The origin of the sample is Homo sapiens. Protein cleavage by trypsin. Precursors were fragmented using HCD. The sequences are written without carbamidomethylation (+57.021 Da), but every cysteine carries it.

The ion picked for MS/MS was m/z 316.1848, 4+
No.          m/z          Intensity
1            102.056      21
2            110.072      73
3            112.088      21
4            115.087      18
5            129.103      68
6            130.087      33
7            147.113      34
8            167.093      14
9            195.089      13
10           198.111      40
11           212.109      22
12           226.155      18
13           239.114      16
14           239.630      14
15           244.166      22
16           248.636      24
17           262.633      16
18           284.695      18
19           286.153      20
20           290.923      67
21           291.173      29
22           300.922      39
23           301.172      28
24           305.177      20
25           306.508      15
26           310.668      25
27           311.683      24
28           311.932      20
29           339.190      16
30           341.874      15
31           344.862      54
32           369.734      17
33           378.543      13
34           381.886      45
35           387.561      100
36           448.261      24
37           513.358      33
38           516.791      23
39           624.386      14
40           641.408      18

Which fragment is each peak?
102.056 immonium E, 110.072 immonium H, 112.088 immonium R-NH3, 129.103 y_1-H2O, 130.087 y_1-NH3, 147.113 y_1, 198.111 b_3^2+, 226.155 y_2-H2O, 239.114 b_2, 244.166 y_2, 262.633 b_4^2+, 286.153 int. RE, 290.923 y_9^4+, 291.173 y_9^4+ isotope, 311.683 precursor-H2O^4+, 311.932 precursor-H2O^4+ isotope, 341.874 y_8^3+, 369.734 y_6^2+, 387.561 y_9^3+, 624.386 y_5-NH3, 641.408 y_5

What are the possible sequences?
#1 THREPQLRPK, secure, 99%